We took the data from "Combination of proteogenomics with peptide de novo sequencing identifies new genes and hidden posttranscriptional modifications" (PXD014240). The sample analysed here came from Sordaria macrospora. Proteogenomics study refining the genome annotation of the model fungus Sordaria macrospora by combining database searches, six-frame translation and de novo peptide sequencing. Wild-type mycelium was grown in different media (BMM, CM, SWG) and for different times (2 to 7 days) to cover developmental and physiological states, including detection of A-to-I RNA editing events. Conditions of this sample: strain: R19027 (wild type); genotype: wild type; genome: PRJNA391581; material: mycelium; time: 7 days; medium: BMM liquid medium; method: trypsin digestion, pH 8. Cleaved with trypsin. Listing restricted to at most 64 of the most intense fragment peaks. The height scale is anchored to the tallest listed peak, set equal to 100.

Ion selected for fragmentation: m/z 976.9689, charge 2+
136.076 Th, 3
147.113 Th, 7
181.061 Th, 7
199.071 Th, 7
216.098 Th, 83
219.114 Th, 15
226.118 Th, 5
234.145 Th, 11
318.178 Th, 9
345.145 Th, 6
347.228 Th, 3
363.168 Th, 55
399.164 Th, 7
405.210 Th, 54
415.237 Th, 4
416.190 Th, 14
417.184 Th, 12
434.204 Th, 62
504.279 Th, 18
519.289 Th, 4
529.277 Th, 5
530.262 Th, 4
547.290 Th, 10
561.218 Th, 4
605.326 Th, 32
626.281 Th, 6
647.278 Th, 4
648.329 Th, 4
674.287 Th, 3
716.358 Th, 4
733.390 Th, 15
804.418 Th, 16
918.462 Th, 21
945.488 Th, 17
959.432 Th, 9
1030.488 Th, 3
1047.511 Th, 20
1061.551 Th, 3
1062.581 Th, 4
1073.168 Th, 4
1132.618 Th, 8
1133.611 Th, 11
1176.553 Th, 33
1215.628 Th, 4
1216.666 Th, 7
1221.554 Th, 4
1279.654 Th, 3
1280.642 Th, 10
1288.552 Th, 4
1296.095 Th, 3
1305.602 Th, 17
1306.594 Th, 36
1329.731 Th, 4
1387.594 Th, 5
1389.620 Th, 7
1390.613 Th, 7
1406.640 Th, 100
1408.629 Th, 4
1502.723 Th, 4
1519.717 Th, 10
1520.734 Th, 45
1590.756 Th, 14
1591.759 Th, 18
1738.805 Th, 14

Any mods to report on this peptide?
No modifications to list.

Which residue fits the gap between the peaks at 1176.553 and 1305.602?
Gap 129.049: glutamate (E), residue mass 129.043.

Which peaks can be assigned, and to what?
147.113 y1, 199.071 b2-NH3, 216.098 b2, 219.114 int FA, 318.178 y3, 363.168 b3, 405.210 y4, 416.190 b4-H2O, 417.184 b4-NH3, 434.204 b4, 504.279 y5, 529.277 b5-H2O, 530.262 b5-NH3, 547.290 b5, 605.326 y6, 648.329 b6, 716.358 y7-NH3, 733.390 y7, 804.418 y8, 918.462 y9, 1030.488 y10-NH3, 1047.511 y10, 1176.553 y11, 1288.552 y12-NH3, 1305.602 y12, 1389.620 y13-NH3, 1390.613 y13-NH3 M+1, 1406.640 y13, 1502.723 y14-NH3, 1519.717 y14, 1590.756 y15, 1591.759 y15 M+1

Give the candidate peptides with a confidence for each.
SQFAITEEENAQTVSGNK
Conf.: 99%

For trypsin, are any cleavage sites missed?
No missed cleavages.

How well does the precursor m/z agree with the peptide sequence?
Calculated m/z 976.9634 implies an error of +5.6 ppm.